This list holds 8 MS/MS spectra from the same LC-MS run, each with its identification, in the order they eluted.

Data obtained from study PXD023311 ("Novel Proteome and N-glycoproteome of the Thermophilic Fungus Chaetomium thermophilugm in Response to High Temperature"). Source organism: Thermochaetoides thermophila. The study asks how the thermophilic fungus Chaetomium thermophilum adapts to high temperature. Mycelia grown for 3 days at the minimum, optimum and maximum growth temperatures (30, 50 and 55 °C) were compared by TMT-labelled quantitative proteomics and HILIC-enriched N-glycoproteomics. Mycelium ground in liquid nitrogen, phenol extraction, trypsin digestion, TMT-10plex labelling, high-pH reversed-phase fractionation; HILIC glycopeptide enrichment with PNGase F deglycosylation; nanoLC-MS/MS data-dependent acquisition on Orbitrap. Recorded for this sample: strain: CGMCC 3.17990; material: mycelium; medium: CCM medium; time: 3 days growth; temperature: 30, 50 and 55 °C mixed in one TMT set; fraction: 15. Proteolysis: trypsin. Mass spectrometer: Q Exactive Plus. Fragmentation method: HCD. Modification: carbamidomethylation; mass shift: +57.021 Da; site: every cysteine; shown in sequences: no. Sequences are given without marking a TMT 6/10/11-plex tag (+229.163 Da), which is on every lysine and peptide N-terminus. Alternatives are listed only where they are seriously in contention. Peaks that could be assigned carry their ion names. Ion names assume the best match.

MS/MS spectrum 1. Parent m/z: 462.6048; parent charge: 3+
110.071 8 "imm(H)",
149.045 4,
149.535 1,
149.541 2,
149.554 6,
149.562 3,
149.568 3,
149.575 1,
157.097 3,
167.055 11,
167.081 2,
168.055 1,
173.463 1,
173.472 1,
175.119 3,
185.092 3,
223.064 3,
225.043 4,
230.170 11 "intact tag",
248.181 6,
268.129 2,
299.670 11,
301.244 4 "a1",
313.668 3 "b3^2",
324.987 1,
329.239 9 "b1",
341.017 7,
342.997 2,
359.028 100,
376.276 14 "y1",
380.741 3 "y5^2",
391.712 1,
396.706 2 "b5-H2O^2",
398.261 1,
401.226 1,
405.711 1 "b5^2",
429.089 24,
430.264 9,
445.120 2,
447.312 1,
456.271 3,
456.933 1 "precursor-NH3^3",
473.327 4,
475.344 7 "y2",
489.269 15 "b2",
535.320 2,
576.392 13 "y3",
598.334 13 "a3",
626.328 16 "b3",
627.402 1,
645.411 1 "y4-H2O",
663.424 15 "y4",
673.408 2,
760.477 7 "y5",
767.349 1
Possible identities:
* VCHPSTVK [0.99]

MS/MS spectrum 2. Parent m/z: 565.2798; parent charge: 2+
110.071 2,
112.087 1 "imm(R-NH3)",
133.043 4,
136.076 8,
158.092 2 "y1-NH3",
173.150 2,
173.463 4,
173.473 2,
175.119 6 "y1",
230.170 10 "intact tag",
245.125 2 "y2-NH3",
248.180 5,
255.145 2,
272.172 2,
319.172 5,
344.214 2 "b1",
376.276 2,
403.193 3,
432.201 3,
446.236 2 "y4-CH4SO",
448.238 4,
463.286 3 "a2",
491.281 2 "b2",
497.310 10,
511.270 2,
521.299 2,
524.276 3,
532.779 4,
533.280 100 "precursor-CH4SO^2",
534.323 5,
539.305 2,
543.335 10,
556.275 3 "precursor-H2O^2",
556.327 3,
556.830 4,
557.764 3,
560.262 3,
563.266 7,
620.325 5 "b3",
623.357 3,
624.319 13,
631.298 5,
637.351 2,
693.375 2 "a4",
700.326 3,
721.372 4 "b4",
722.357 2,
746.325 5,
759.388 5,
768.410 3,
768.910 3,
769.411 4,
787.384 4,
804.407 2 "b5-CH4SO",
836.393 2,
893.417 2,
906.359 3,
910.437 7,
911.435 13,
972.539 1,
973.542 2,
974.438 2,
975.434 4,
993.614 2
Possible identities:
* NFETM[Oxidation]SR [0.90]

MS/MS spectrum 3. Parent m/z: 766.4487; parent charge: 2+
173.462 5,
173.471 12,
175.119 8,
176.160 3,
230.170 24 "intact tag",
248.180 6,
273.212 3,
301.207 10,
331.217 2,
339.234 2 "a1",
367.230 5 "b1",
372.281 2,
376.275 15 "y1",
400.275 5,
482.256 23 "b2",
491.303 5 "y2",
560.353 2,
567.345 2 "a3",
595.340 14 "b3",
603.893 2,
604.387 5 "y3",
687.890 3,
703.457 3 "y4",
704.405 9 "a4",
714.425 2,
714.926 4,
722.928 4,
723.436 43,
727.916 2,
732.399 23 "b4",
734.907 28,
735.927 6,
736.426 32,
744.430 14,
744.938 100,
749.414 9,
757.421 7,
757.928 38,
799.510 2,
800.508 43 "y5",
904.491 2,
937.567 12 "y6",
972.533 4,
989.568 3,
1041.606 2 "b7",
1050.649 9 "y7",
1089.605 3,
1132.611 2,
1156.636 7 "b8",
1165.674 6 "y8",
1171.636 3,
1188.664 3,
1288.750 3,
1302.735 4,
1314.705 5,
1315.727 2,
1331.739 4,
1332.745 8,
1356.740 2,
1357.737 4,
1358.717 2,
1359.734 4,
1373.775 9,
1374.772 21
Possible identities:
* HDIHPVIDK [0.99]

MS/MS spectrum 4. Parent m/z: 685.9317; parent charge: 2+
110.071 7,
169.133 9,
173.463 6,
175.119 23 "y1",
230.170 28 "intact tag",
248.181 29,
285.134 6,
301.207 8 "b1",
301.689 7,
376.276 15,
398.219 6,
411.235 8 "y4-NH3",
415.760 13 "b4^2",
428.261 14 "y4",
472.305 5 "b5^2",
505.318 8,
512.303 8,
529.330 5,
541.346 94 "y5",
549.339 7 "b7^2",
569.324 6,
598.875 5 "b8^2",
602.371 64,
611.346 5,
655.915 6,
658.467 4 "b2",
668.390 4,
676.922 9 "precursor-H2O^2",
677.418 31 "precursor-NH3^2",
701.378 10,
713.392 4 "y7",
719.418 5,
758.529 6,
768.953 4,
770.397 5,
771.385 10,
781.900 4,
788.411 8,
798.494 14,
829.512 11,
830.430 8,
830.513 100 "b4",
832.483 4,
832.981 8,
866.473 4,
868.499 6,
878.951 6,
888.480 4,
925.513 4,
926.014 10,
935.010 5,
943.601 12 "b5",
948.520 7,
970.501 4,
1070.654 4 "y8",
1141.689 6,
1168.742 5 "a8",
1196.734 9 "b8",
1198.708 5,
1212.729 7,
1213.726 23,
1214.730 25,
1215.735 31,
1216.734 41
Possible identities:
* AKGDIPGVR [0.99]

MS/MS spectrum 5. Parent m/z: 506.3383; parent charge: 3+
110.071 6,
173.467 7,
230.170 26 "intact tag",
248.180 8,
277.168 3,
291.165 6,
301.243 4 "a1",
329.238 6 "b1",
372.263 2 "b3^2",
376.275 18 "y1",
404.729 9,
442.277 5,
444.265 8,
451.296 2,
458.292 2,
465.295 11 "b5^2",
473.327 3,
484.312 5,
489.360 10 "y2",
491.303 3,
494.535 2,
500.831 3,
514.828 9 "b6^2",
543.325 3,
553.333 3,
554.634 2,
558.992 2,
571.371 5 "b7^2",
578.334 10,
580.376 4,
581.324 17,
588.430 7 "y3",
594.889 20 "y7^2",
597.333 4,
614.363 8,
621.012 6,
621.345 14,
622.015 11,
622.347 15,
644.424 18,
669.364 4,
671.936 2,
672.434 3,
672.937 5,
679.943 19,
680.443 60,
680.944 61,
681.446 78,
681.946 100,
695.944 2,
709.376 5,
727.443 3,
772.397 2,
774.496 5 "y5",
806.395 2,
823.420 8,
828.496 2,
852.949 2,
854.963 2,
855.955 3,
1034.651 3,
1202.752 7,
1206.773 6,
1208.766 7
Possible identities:
* VGKGEVIK [0.90]

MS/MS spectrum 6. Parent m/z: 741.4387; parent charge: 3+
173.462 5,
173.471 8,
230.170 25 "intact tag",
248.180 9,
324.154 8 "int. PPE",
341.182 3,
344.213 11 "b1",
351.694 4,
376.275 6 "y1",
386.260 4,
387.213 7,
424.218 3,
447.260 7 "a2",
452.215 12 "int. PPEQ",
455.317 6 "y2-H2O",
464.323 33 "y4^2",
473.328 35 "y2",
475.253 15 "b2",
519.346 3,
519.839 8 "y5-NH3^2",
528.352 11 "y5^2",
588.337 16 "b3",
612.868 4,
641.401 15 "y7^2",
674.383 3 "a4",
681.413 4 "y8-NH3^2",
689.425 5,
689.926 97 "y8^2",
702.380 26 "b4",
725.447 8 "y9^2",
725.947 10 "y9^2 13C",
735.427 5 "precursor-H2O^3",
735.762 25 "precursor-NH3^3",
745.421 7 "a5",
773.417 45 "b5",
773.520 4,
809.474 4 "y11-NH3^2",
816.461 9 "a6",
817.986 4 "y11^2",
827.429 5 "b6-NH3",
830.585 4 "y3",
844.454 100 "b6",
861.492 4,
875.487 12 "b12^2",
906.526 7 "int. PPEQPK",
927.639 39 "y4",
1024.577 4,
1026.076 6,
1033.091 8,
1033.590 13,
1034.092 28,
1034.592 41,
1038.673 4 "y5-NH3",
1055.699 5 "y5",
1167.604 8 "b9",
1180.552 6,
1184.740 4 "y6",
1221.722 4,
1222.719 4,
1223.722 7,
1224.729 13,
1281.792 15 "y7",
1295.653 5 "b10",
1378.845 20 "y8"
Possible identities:
* NMLNAAPPEQPKPK [0.90]

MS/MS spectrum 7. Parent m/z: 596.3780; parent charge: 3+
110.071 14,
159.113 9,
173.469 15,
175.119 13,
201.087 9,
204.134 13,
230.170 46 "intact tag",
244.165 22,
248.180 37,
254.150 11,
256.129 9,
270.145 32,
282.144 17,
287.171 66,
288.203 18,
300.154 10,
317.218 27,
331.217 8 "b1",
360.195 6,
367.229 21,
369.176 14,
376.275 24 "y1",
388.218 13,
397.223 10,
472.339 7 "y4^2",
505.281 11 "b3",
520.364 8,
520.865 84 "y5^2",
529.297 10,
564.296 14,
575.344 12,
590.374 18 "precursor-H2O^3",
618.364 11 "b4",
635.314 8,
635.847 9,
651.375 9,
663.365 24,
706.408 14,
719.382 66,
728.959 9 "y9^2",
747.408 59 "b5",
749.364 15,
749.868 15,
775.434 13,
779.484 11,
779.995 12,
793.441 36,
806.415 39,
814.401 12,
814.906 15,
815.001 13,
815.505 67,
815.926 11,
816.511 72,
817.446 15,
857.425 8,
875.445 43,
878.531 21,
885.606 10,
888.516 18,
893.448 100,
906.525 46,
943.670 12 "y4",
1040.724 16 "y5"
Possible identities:
* TSSIEPPLKK [0.99]

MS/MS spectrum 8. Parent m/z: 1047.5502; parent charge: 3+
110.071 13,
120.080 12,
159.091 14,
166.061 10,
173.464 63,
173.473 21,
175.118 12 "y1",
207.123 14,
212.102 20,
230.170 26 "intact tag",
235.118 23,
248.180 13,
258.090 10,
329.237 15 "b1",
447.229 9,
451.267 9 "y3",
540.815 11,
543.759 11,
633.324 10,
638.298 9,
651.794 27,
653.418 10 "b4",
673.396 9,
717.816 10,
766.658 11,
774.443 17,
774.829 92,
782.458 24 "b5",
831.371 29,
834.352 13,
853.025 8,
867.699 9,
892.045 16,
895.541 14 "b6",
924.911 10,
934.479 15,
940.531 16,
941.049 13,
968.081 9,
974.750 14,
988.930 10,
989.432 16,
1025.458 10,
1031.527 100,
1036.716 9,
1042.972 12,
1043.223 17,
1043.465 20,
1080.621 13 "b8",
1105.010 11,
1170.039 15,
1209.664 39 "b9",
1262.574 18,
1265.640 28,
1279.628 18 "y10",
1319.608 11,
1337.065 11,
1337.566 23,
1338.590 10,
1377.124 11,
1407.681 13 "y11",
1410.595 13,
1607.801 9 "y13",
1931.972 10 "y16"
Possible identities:
* VPINELNAEPNISLQTNQDQIEYLR [0.90]